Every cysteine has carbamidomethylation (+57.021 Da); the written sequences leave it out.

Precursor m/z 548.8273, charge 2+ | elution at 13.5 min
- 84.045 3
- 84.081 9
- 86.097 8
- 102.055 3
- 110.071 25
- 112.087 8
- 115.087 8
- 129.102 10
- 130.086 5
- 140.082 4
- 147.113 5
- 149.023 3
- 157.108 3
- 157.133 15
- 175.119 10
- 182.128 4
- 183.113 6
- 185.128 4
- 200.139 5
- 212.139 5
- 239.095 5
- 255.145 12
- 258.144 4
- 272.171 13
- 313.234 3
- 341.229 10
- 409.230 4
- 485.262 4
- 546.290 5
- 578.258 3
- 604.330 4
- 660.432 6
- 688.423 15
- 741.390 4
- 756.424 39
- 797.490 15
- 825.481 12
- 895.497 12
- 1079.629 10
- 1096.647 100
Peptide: AIRPLHHPR (prob. 99%)
Modifications: none | Chemical formula: C49H81N19O10 | Monoisotopic mass: 1095.6414 Da | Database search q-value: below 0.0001 | Protein match: 60S ribosomal protein L32 (A0A5K4F7C5) | Taxon: Schistosoma mansoni | Order taken from the database: A1-I2, P4-L5
Peak assignments: 175.119 is y1, 272.171 is y2, 409.230 is y3, 546.290 is y4, 756.424 is y6, 185.128 is b2, 341.229 is b3, 688.423 is b6, 825.481 is b7, 157.108 is y1-H2O, 255.145 is y2-NH3, 895.497 is y7-NH3, 157.133 is a2, 313.234 is a3, 660.432 is a6, 797.490 is a7, 1096.647 is p, 485.262 is int(PLHH), 86.097 is Imm-L/I, 110.071 is Imm-H, 112.087 is Imm-R-NH3

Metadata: Taxonomy: Schistosoma mansoni. Experimental condition: material: male posterior third (back end); time: adult, 45 days after mouse infection; sex: male. The peptides come from proteins digested with trypsin.